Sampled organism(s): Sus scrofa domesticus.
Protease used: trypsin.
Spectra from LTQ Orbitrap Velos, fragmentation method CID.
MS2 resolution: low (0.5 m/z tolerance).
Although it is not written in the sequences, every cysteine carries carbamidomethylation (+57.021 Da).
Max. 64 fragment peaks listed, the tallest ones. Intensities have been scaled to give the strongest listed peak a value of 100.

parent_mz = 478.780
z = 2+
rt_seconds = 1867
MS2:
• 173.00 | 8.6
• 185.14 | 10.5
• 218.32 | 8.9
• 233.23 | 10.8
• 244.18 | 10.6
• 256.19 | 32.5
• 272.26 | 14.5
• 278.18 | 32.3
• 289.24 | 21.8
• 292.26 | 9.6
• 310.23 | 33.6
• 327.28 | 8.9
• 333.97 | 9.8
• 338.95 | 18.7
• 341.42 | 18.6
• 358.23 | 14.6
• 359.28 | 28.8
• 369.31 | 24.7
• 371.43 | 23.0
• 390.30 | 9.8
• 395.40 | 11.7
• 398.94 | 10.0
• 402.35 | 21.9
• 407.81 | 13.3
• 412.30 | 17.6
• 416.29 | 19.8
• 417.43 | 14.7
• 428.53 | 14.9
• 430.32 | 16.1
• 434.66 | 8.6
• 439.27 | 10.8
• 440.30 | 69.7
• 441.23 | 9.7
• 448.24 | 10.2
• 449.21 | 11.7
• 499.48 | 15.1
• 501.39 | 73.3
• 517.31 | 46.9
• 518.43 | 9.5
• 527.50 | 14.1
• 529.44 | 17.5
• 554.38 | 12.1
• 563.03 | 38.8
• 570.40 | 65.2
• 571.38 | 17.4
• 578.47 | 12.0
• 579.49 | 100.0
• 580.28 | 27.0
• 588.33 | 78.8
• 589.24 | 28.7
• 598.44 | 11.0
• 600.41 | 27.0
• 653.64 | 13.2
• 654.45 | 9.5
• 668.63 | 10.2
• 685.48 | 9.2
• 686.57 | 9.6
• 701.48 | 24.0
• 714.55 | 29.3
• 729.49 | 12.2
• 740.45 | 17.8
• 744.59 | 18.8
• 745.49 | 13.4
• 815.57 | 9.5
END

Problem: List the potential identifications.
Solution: AALLASASPR
Probability: 0.99

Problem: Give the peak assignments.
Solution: 256.19 -> b3, 272.26 -> y2, 359.28 -> y3, 369.31 -> b4, 407.81 -> y8++, 412.30 -> y4-H2O or a5, 430.32 -> y4, 440.30 -> b5, 441.23 -> b5 isotope, 517.31 -> y5, 518.43 -> y5 isotope, 588.33 -> y6, 589.24 -> y6 isotope, 598.44 -> b7, 685.48 -> b8, 701.48 -> y7

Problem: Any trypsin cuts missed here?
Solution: Zero missed sites.

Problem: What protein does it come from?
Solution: Theg spermatid protein like (A0A8D1WFC4), residues 356 to 365 (other genes whose proteins hold it: 13).

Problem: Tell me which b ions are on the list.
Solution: b3, b4, b5, b7 and b8.